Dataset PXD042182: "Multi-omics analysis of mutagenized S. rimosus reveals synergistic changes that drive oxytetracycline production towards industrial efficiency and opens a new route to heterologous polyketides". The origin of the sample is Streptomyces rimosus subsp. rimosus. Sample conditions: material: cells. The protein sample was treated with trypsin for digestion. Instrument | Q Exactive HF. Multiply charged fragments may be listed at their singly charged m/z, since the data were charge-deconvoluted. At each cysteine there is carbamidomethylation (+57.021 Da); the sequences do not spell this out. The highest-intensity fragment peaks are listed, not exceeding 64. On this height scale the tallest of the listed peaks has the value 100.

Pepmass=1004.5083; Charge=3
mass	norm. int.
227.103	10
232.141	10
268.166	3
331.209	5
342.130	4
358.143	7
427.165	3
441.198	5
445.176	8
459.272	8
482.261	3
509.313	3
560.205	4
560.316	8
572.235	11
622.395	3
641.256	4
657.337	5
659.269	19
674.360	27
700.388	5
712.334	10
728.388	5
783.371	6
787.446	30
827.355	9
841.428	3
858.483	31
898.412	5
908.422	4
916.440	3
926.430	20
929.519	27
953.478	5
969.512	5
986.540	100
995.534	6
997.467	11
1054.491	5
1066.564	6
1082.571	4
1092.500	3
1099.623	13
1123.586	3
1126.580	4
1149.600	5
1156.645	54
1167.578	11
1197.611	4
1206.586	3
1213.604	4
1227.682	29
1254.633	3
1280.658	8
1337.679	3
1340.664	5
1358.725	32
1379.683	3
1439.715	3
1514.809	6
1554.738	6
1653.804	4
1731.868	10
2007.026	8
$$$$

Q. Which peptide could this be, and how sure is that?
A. VDPEMSPAVAGLLGCGVMAGIGAAINTGAVGR, almost certain

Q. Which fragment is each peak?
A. {"int(PE)": 227.103, "y2": 232.141, "int(PAV)": 268.166, "y3": 331.209, "int(DPE)": 342.130, "int(PEM)": 358.143, "b4": 441.198, "int(PEMS)": 445.176, "y5": 459.272, "int(PAVAGL)": 509.313, "y6": 560.316, "b5": 572.235, "b6-H2O": 641.256, "y7-NH3": 657.337, "b6": 659.269, "y7": 674.360, "y8": 787.446, "b8": 827.355, "y9": 858.483, "b9-H2O": 908.422, "b9": 926.430, "y10": 929.519, "y11-NH3": 969.512, "y11": 986.540, "b10": 997.467, "b11": 1054.491, "y12": 1099.623, "y13": 1156.645, "b12": 1167.578, "y14": 1227.682, "b13": 1280.658, "b14": 1337.679, "y15": 1358.725, "y17": 1514.809, "b16": 1554.738, "b17": 1653.804, "y19": 1731.868}

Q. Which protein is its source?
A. S-(Hydroxymethyl)mycothiol dehydrogenase (SRIMR7_27450, A0ABY3Z6Y7), residues 148 to 179.

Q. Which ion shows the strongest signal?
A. m/z 986.540 is y11: the last 11 residues (GAAINTGAVGR), charge 1+.